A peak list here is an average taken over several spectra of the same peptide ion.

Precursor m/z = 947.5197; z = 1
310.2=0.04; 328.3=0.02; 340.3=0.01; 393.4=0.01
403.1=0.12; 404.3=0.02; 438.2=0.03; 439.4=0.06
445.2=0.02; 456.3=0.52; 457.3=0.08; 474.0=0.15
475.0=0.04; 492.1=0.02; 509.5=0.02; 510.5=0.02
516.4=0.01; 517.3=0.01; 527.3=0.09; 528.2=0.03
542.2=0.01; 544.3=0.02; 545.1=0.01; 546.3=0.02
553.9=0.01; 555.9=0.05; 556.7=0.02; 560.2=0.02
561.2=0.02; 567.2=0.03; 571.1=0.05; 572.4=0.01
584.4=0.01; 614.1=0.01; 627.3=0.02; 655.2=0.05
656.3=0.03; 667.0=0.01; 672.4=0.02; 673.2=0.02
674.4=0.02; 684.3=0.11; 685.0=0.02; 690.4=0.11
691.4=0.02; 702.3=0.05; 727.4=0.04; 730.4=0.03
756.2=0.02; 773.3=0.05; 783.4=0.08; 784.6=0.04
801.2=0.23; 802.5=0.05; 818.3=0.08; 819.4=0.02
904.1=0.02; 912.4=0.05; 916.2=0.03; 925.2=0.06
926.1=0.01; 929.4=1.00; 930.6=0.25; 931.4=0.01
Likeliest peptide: EQYAPLVK, confident
Mods: none; Monoisotopic mass: 946.5124 Da; Explained intensity: 53%; Bond coverage: 3 of 7; Source protein: Ribonuclease R (rnr, P21499)
Fragment ions:
mz,ion
403.1,b3-H2O
404.3,b3-H2O isotope
456.3,y4
457.3,y4 isotope
527.3,y5
528.2,y5 isotope
684.3,b6-H2O
690.4,y6
691.4,y6 isotope
783.4,b7-H2O
784.6,b7-H2O isotope
929.4,precursor-H2O

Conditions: The sample is from Escherichia coli. Method used for fragmentation: CID. Fragment m/z values are accurate only to about 0.5.